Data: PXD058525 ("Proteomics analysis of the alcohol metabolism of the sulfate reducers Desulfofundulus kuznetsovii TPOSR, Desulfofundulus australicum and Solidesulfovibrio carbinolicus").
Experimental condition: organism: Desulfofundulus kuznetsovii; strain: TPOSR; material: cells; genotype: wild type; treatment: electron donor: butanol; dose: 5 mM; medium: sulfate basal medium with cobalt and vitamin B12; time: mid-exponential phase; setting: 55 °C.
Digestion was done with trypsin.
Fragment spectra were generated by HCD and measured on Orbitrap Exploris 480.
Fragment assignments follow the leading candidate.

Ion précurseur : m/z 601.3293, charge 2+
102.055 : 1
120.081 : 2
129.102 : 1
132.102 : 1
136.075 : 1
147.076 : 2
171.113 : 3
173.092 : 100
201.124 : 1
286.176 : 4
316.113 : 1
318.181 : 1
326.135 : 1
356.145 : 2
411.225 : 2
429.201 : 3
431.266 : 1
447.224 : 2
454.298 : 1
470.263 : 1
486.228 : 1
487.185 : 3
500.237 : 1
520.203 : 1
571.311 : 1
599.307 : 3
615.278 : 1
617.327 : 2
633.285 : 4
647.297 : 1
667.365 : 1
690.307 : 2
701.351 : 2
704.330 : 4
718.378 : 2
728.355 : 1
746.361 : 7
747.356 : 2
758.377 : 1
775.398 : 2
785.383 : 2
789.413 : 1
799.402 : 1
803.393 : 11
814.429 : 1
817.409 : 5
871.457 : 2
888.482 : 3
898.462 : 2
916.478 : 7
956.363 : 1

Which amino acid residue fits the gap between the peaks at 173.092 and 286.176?
The match is leucine or isoleucine (L/I): gap 113.084, residue mass 113.084.

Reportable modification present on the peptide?
No, nothing to report.

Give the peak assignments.
173.09 y2
803.39 b8
916.48 b9
286.18 y3
599.31 b6
429.20 int(IGEE)
888.48 a9
171.11 b2
120.08 F immonium
898.46 b9-H2O
775.40 a8
447.22 int(EFGL)
785.38 b8-H2O
316.11 int(GEE)
318.18 int(FGL)
470.26 b5
728.36 b7-H2O
102.06 E immonium
571.31 a6
431.27 int(FGLL)

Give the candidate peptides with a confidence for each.
VAIGEEFGLLPG
Probability correct: 99%
Next best: -

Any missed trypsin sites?
None were missed.

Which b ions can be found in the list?
b2, b5, b6, b8 and b9.

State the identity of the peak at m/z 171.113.
m/z 171.113 is due to b2, that is, the first 2 residues (VA), charge 1+.

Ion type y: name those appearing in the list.
y2 and y3.